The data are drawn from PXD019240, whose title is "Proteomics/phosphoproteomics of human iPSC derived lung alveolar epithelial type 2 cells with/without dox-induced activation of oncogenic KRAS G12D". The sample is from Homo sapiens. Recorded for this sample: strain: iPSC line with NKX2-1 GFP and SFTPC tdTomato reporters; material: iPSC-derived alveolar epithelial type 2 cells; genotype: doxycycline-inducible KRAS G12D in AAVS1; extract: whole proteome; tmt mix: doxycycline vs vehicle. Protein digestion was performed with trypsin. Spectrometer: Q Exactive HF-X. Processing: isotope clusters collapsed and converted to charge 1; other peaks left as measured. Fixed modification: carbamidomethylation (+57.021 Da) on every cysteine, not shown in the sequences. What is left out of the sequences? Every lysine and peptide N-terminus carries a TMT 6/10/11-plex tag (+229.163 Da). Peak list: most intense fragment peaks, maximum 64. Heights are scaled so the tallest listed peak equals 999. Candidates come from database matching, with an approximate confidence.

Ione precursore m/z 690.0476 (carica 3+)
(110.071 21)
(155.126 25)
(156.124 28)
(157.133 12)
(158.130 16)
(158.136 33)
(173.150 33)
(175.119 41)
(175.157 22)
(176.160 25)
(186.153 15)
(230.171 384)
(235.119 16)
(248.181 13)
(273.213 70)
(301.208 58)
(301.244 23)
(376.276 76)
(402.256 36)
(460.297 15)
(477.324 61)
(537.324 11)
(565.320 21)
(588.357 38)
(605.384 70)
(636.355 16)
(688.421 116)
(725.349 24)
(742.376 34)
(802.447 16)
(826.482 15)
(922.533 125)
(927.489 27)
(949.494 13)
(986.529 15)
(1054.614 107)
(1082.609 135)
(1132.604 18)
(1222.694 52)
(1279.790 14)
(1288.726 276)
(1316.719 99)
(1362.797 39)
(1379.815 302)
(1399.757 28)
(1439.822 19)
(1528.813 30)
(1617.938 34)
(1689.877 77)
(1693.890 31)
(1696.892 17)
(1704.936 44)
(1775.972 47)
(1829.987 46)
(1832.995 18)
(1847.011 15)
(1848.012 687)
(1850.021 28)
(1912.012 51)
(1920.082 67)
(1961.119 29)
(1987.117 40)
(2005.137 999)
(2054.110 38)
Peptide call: ATYCKPHM[+15.9949]QTK
P(correct): 99%
Also possible: n/a
Formula: C82[13C]12H153N20[15N]3O24S2 | Calculated monoisotopic mass: 2067.1214 Da | Mass error: -0.2 ppm | Matched intensity: 37% | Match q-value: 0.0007 | Organism: Homo sapiens
Matched peaks: immonium H = 110.07; intact tag = 230.17; a1+ = 273.21; b1+ = 301.21; y1+ = 376.28; b2+ = 402.26; y2-NH3+ = 460.30; y2+ = 477.32; a3+ = 537.32; b3+ = 565.32; y3-NH3+ = 588.36; y3+ = 605.38; y4-CH4SO+ = 688.42; b4+ = 725.35; y6-CH4SO+ = 922.53; y6+ = 986.53; a5+ = 1054.61; b5+ = 1082.61; y7-CH4SO+ = 1279.79; a7+ = 1288.73; b7+ = 1316.72; b8-CH4SO+ = 1399.76; y8-CH4SO+ = 1439.82